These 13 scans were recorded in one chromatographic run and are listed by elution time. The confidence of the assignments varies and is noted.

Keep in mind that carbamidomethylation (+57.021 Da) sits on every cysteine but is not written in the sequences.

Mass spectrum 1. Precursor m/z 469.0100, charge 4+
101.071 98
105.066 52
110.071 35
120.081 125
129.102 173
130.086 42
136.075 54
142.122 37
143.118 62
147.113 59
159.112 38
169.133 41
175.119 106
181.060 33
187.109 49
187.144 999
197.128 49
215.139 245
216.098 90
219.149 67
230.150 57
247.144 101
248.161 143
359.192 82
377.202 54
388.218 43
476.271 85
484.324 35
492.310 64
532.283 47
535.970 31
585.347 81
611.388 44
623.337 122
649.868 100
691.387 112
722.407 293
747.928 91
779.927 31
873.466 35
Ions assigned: 175.12 = y1; 484.32 = y4; 492.31 = y8(2+); 585.35 = y9(2+); 649.87 = y10(2+); 779.93 = y12(2+); 187.11 = b2; 747.93 = y12-CH4SO(2+); 159.11 = a2; 101.07 = Imm-Q
Candidate peptides: {"VSQLM(+15.99)EWTNKRPVIR": 0.90}
Share of listed intensity explained: 17%

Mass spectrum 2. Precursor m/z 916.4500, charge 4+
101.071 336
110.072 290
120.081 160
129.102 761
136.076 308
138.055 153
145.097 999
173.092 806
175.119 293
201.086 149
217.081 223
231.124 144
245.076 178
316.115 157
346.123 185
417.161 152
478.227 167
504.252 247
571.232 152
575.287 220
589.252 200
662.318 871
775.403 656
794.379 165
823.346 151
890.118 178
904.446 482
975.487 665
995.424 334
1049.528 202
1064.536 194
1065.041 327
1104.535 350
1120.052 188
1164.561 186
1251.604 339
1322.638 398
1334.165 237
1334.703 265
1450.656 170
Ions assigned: 175.12 = y1; 504.25 = y4; 575.29 = y5; 662.32 = y6; 775.40 = y7; 904.45 = y8; 975.49 = y9; 1104.54 = y10; 1251.60 = y11; 1322.64 = y12; 794.38 = y14(2+); 1064.54 = y19(2+); 1334.17 = y24(2+); 173.09 = b2; 589.25 = b6; 995.42 = b9; 1120.05 = y20-NH3(2+); 571.23 = b6-H2O; 145.10 = a2; 201.09 = EA internal; 217.08 = TD internal; 245.08 = DE internal; 316.12 = DEA internal; 346.12 = TDE internal; 417.16 = ATDE internal; 478.23 = AYKD internal; 101.07 = Imm-Q; 110.07 = Imm-H; 120.08 = Imm-F; 136.08 = Imm-Y; 1065.04 = y19(2+) 13C
Candidate peptides: {"TATDEAYKDPSNLQGKVQKHQAFEAELSANQSR at M+1": 0.30, "TATDEAYKDPSNLQGKVQ(+0.98)KHQAFEAELSANQSR": 0.30, "TATDEAYKDPSN(+0.98)LQGKVQKHQAFEAELSANQSR": 0.15, "TATDEAYKDPSNLQ(+0.98)GKVQKHQAFEAELSANQSR": 0.10}

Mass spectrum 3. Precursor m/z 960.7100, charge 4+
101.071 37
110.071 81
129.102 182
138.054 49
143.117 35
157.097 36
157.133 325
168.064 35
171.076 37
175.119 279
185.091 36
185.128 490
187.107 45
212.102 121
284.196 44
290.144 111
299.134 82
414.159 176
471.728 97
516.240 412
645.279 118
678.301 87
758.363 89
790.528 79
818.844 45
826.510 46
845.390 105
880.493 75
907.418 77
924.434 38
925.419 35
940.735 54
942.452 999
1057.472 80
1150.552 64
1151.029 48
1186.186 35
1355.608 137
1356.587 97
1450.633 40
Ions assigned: 175.12 = y1; 290.14 = y2; 516.24 = y4; 645.28 = y5; 758.36 = y6; 845.39 = y7; 942.45 = y8; 471.73 = y8(2+); 1057.47 = y9; 1355.61 = y12; 678.30 = y12(2+); 185.13 = b2; 284.20 = b3; 924.43 = y8-H2O; 925.42 = y8-NH3; 157.13 = a2; 129.10 = GV-CO internal; 157.10 = GV internal; 185.09 = PS internal; 187.11 = VS internal; 212.10 = PN internal; 299.13 = PNS internal; 414.16 = PNSD internal; 101.07 = Imm-Q; 110.07 = Imm-H
Candidate peptides: {"IAVSTQAWNQHSGVVRPDGHSQGAPNSDPSLEPEDR at M+1": 0.85, "something unlisted": 0.15}
Share of listed intensity explained: 84%

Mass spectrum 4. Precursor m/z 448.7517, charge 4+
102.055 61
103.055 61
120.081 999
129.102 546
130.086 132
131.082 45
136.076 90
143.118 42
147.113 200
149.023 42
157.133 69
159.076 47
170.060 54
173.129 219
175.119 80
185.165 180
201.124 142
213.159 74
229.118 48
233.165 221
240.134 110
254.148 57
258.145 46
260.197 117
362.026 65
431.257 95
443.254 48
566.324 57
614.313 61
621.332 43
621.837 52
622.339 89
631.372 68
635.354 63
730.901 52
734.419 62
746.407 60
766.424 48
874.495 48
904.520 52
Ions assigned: 147.11 = y1; 260.20 = y2; 431.26 = y4; 631.37 = y6; 746.41 = y7; 874.50 = y8; 566.32 = y10(2+); 730.90 = y13(2+); 766.42 = y14(2+); 129.10 = y1-H2O; 130.09 = y1-NH3; 621.84 = y11-H2O(2+); 622.34 = y11-NH3(2+); 233.17 = a2; 131.08 = AS-CO internal; 159.08 = AS internal; 173.13 = SI-CO internal; 201.12 = SI internal; 240.13 = EK-H2O internal; 258.15 = EK internal; 102.06 = Imm-E; 120.08 = Imm-F
Candidate peptides: {"FIASIEKEKDSLGNLK": 0.99}
Share of listed intensity explained: 74%

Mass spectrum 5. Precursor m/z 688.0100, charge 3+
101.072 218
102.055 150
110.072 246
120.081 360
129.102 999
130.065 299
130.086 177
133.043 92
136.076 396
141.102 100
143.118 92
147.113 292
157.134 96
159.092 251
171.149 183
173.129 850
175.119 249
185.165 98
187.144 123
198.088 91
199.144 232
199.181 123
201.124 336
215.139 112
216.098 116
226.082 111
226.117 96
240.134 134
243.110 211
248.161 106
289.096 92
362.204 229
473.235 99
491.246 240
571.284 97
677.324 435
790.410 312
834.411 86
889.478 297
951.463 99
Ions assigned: 147.11 = y1; 248.16 = y2; 362.20 = y3; 491.25 = y4; 677.32 = y5; 790.41 = y6; 889.48 = y7; 201.12 = b2; 571.28 = b5; 129.10 = y1-H2O; 130.09 = y1-NH3; 473.24 = y4-H2O; 173.13 = a2; 171.15 = VV-CO internal; 198.09 = NT-H2O internal; 199.14 = VV internal; 216.10 = NT internal; 243.11 = NQ internal; 289.10 = QC internal; 101.07 = Imm-Q; 102.06 = Imm-E; 133.04 = Imm-C(cam); 159.09 = Imm-W
Candidate peptides: {"TVNQQCQNTVVLWENTK": 0.90}
Share of listed intensity explained: 68%

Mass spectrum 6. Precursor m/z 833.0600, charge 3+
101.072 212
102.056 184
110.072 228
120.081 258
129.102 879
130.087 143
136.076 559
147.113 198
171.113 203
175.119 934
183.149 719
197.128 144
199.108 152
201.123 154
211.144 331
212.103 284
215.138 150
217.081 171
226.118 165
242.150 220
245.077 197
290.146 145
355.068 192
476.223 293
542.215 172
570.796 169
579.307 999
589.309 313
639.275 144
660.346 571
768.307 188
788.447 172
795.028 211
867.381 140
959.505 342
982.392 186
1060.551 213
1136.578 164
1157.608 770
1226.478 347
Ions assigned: 175.12 = y1; 290.15 = y2; 476.22 = y3; 589.31 = y4; 660.35 = y5; 788.45 = y6; 959.51 = y8; 1060.55 = y9; 1157.61 = y10; 579.31 = y10(2+); 795.03 = y21(3+); 211.14 = b2; 570.80 = y10-NH3(2+); 183.15 = a2; 171.11 = PT-CO internal; 199.11 = PT internal; 212.10 = PN internal; 217.08 = DE-CO internal; 245.08 = DE internal; 639.28 = PPNTND internal; 102.06 = Imm-E
Candidate peptides: {"LPPNTNDEVDEDPTGNKALWDR at M+1": 0.90}
Share of listed intensity explained: 62%

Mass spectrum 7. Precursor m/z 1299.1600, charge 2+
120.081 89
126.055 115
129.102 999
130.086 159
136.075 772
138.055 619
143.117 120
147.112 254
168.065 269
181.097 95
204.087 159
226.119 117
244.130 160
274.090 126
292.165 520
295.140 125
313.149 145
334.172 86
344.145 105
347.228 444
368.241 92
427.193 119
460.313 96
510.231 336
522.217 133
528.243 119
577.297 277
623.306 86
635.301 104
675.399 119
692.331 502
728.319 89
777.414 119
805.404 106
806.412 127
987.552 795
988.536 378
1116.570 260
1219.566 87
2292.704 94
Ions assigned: 147.11 = y1; 347.23 = y3; 460.31 = y4; 675.40 = y6; 987.55 = y9; 1116.57 = y10; 334.17 = b3; 577.30 = b5; 692.33 = b6; 805.40 = b7; 129.10 = y1-H2O; 130.09 = y1-NH3; 143.12 = a2; 777.41 = a7; 244.13 = KD internal; 292.17 = YK internal; 295.14 = PSQ-H2O internal; 313.15 = PSQ internal; 344.15 = DDI internal; 427.19 = PSQN internal; 522.22 = YKDD internal; 528.24 = PSQNT internal; 136.08 = Imm-Y; 806.41 = b7 13C
Candidate peptides: {"GIYKDDIAQVDYVEPSQNTISLK at M+1": 0.80, "GIYKDDIAQ(+0.98)VDYVEPSQNTISLK": 0.10}
The extra dalton could be deamidation or an isotope peak.

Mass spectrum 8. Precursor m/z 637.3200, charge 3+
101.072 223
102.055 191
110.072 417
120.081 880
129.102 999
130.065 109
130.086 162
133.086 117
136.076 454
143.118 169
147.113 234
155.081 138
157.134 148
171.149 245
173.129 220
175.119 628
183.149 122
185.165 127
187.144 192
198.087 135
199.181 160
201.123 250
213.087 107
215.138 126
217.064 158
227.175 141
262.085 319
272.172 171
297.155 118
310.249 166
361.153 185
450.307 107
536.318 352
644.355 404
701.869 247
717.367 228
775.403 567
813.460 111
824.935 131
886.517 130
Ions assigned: 175.12 = y1; 536.32 = y9(2+); 644.36 = y11(2+); 701.87 = y12(2+); 775.40 = y13(2+); 824.94 = y14(2+); 262.09 = b2; 361.15 = b3; 813.46 = y7-NH3; 198.09 = b2-CH4SO; 297.16 = b3-CH4SO; 101.07 = Imm-Q; 102.06 = Imm-E; 120.08 = Imm-F
Candidate peptides: {"M(+15.99)NVFDTDLQALSRVER": 0.90}
Share of listed intensity explained: 45%

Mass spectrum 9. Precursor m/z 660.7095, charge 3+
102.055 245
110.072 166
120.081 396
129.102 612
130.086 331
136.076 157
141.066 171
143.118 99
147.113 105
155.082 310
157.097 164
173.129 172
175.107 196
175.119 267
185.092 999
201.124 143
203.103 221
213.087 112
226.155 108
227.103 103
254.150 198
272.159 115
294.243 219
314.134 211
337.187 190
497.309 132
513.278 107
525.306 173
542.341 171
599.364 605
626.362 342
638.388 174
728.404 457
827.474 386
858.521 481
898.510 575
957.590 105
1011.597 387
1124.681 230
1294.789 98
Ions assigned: 175.12 = y1; 542.34 = y5; 599.36 = y6; 728.40 = y7; 827.47 = y8; 898.51 = y9; 1011.60 = y10; 1124.68 = y11; 1294.79 = y13; 203.10 = b2; 185.09 = b2-H2O; 314.13 = b3-H2O; 175.11 = a2; 129.10 = GV-CO internal; 155.08 = PG internal; 157.10 = GV internal; 173.13 = VT-CO internal; 201.12 = VT internal; 227.10 = EP internal; 254.15 = PGV internal; 272.16 = TGL internal; 525.31 = PGVTGL internal; 102.06 = Imm-E
Candidate peptides: {"TTEPGVTGLLLAVEGPAAKR": 0.99}
Share of listed intensity explained: 67%

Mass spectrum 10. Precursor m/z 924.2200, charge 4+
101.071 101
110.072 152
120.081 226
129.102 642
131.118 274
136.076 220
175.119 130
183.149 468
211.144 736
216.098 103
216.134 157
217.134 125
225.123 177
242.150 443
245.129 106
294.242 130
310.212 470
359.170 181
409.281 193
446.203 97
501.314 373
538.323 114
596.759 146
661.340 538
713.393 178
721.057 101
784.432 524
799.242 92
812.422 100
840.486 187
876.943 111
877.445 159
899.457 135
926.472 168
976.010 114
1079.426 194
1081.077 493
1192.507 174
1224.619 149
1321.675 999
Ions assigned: 175.12 = y1; 501.31 = y4; 713.39 = y6; 784.43 = y7; 899.46 = y8; 1224.62 = y11; 1321.68 = y12; 661.34 = y12(2+); 812.42 = y15(2+); 876.94 = y16(2+); 926.47 = y17(2+); 976.01 = y18(2+); 1081.08 = y20(2+); 721.06 = y20(3+); 242.15 = b2; 225.12 = b2-NH3; 183.15 = PL-CO internal; 211.14 = PL internal; 216.13 = SK internal; 217.13 = PF-CO internal; 245.13 = PF internal; 310.21 = LVP internal; 359.17 = PFN internal; 409.28 = VPLV internal; 446.20 = PFNS internal; 538.32 = PLVVE internal; 101.07 = Imm-Q; 120.08 = Imm-F; 877.45 = y16(2+) 13C
Candidate peptides: {"LQPFNSSEDSTN(+0.98)LVPLVVESSKPPEVDAPDKTPR": 0.35, "LQPFN(+0.98)SSEDSTNLVPLVVESSKPPEVDAPDKTPR": 0.35, "LQPFNSSEDSTNLVPLVVESSKPPEVDAPDKTPR at M+1": 0.20}

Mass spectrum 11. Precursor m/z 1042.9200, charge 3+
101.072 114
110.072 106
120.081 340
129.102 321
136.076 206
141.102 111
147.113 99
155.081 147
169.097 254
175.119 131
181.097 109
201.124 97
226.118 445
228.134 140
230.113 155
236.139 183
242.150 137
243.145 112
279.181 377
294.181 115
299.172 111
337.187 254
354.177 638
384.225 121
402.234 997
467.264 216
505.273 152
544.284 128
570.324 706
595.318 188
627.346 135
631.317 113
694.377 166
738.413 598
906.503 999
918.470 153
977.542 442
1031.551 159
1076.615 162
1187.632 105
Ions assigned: 147.11 = y1; 402.23 = y4; 570.32 = y6; 738.41 = y8; 906.50 = y10; 977.54 = y11; 1076.62 = y12; 299.17 = b4; 627.35 = b7; 918.47 = b9; 1031.55 = b10; 129.10 = y1-H2O; 384.23 = y4-H2O; 228.13 = y5-H2O(2+); 1187.63 = y13-NH3; 101.07 = a2; 141.10 = AP-CO internal; 155.08 = PG internal; 169.10 = AP internal; 226.12 = PQ internal; 230.11 = TQ internal; 242.15 = QL internal; 337.19 = APAP internal; 354.18 = PQQ internal; 467.26 = LPQQ internal; 505.27 = PAPAPA internal; 595.32 = PQQLQ internal; 136.08 = Imm-Y
Candidate peptides: {"AGGITQVQYILPTLPQQLQVAPAPAPAPGTK at M+1": 0.90}
Share of listed intensity explained: 81%

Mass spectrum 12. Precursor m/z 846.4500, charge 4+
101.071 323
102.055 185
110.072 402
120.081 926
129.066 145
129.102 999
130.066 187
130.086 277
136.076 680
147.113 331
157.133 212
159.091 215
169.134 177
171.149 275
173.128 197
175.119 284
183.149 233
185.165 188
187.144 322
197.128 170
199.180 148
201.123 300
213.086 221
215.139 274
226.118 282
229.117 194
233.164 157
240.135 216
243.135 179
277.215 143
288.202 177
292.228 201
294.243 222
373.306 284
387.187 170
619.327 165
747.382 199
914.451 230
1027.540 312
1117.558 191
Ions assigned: 147.11 = y1; 619.33 = y5; 747.38 = y6; 1117.56 = y9; 914.45 = b8; 1027.54 = b9; 129.10 = y1-H2O; 130.09 = y1-NH3; 130.07 = y2-NH3(2+); 387.19 = y3-H2O; 240.14 = b2-H2O; 102.06 = a1; 101.07 = Imm-Q
Candidate peptides: {"EKGDLELEIIVLNDRVTDLVNQQQTLEEK at M+1": 0.60, "something unlisted": 0.40}

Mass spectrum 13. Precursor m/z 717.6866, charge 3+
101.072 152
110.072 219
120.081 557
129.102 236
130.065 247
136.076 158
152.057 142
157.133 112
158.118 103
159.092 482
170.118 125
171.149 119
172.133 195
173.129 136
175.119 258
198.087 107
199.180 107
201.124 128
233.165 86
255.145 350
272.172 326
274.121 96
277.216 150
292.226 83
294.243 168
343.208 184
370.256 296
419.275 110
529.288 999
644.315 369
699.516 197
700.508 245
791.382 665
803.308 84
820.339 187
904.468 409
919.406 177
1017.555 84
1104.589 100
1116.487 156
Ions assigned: 175.12 = y1; 272.17 = y2; 343.21 = y3; 529.29 = y4; 644.32 = y5; 791.38 = y6; 904.47 = y7; 1017.56 = y8; 1104.59 = y9; 820.34 = b6; 919.41 = b7; 255.15 = y2-NH3; 1116.49 = b9-H2O; 173.13 = SL-CO internal; 201.12 = SL internal; 101.07 = Imm-Q; 110.07 = Imm-H; 120.08 = Imm-F; 136.08 = Imm-Y; 159.09 = Imm-W
Candidate peptides: {"WFAHYDVQSLLFDWAPR": 0.99}
Share of listed intensity explained: 67%

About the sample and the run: Source organism: Homo sapiens. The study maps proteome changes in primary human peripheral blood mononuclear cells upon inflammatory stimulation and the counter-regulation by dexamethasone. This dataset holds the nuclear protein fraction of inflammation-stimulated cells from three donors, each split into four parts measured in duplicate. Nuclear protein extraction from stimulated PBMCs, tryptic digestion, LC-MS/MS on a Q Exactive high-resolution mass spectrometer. Sample details: material: peripheral blood mononuclear cells; treatment: inflammatory stimulation; extract: nuclear proteins; method: Q Exactive LC-MS/MS. Digestion: trypsin. Fragmented by HCD.